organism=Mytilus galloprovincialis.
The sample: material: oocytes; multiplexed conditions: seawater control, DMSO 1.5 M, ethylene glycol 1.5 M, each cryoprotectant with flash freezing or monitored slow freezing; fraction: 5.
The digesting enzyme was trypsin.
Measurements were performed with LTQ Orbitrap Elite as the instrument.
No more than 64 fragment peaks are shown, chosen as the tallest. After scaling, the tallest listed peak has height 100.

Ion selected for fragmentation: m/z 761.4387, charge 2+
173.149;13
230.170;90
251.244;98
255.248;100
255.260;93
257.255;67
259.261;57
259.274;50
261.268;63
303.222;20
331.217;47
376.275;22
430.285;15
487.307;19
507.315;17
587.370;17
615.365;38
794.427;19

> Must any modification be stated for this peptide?
Yes, the peptide carries a TMT 6/10/11-plex tag on the N-terminus and a TMT 6/10/11-plex tag on K10.

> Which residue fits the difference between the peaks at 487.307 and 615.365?
The gap comes to 128.058. The residue that fits is glutamine (Q), residue mass 128.059.

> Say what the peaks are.
cleaved tag 230.170 | a1 303.222 | b1 331.217 | y1 376.275 | b2 430.285 | b3 487.307 | y2 507.315 | a4 587.370 | b4 615.365 | y5 794.427

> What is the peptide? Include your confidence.
[+229.1629]-TVGQLSAEMK[+229.1629], high